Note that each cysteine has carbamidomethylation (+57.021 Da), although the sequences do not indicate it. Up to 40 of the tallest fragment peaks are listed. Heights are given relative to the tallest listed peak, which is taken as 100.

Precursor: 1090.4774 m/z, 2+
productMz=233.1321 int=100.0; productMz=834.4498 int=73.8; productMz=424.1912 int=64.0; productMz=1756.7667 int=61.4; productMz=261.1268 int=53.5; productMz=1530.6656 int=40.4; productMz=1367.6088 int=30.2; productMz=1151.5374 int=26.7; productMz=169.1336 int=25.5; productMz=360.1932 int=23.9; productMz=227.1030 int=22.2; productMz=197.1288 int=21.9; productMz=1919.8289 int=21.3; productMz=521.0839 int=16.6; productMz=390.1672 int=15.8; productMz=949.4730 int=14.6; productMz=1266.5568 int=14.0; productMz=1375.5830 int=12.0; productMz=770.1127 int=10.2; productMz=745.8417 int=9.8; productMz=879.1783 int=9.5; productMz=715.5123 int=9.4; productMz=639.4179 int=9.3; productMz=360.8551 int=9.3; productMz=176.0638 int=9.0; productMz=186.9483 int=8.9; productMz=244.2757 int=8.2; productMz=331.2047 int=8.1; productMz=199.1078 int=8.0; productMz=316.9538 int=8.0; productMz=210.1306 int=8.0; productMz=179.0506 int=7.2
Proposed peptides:
1. M[Oxidation]IYPEYTDSDDVRNIEGF | fairly confident
Elemental formula: C95H138N22O35S
Calculated monoisotopic mass: 2178.9416 Da
Precursor error: -0.6 ppm
Bond coverage: 8 of 17
Protein's organism: Caenorhabditis elegans
Observed mass: 2178.940 Da
Residues the ladder does not order: M1-I2, P4-E5, S9-D10, V12-F18
Peak assignments:
ion	m/z
a2	233.1321
y7	834.4498
b3	424.1912
y15	1756.7667
b2	261.1268
y13	1530.6656
y12	1367.6088
y10	1151.5374
b3-CH4SO	360.1932
int(PE)	227.1030
b2-CH4SO	197.1288
y16	1919.8289
int(YPE)	390.1672
y8	949.4730
y11	1266.5568
int(PE-CO)	199.1078

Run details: Species: Caenorhabditis elegans. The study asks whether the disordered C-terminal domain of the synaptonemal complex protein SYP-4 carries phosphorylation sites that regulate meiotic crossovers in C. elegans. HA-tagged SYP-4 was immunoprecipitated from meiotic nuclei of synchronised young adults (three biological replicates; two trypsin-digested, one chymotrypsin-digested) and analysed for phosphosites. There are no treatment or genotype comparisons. Sample details: strain: syp-4::ha(ie29); gfp::cosa-1(meIs8); genotype: HA-tagged SYP-4, GFP-tagged COSA-1; material: meiotic nuclei from germline; time: young adult (48 hours after L1); medium: peptone-enriched nematode growth medium with E. coli OP50; treatment: bait: anti-HA antibody (SYP-4::HA); extract: anti-HA immunoprecipitation, in-gel digestion. Protease: chymotrypsin.